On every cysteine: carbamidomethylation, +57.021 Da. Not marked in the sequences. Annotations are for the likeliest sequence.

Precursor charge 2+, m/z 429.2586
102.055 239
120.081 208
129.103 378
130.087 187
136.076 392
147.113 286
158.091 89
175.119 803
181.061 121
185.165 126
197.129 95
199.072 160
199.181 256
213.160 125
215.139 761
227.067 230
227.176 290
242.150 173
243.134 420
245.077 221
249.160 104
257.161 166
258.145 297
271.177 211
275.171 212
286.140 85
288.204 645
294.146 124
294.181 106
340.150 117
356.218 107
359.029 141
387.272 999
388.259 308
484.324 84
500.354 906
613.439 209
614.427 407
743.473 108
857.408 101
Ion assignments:
175.119,y1
288.204,y2
387.272,y3
500.354,y4
613.439,y5
245.077,b2
158.091,y1-NH3
271.177,y2-NH3
227.067,b2-H2O
340.150,b3-H2O
102.055,a1
185.165,int(LV-CO)
199.181,int(LL-CO)
213.160,int(LV)
227.176,int(LL)
Top hit: EDLLVLR [99%]
Calculated mass: 856.5018 Da; Share of listed intensity explained: 50%; Bond coverage: 5 of 6; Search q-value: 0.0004

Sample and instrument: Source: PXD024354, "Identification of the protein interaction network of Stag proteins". Taxon: Homo sapiens. Sample details: strain: HCT116 RAD21-mAID-mClover OsTIR1; material: chromatin-bound protein immunoprecipitate. Proteins were digested with trypsin. For these measurements the instrument was Q Exactive. The peak lists were processed by MaxQuant, which moves fragments of known charge to their 1+ m/z.